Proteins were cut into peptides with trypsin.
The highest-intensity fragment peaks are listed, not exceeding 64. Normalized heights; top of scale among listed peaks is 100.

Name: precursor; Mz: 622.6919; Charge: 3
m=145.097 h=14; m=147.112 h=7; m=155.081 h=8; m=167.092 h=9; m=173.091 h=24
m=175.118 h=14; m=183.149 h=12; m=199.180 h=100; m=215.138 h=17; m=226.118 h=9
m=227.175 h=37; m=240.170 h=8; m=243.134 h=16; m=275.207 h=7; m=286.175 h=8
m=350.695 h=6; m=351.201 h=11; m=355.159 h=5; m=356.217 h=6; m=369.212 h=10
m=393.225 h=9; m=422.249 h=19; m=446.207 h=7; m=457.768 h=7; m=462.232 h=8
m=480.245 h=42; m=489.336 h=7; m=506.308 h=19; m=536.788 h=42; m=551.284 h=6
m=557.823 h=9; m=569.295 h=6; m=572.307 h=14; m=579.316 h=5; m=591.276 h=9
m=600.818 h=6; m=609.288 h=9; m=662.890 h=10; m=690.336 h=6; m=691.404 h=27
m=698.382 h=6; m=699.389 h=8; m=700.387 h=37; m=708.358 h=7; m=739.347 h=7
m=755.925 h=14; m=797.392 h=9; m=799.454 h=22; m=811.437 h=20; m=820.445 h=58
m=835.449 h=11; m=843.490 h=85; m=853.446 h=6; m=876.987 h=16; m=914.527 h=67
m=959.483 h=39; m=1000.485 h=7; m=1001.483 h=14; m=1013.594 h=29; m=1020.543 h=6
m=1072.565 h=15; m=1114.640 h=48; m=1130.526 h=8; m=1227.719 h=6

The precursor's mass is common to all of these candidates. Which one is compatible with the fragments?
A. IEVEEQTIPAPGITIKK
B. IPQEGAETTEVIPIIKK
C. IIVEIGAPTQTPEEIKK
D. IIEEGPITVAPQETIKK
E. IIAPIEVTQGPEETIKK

Option D: IIEEGPITVAPQETIKK.

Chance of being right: 99%
What each peak is:
y1+: 147.112
y2+: 275.207
y4+: 489.336
y7+: 843.490
y7++: 422.249
y8+: 914.527
y8++: 457.768
y9+: 1013.594
y10+: 1114.640
y10++: 557.823
y11+: 1227.719
y12++: 662.890
y13++: 691.404
y14++: 755.925
y15++: 820.445
y16++: 876.987
b2+: 227.175
b3+: 356.217
y15-H2O++: 811.437
b8-H2O+: 835.449
a2+: 199.180
int. GP: 155.081
int. IT: 215.138
int. PQ: 226.118
int. IE: 243.134
int. PQE: 355.159
int. GPIT: 369.212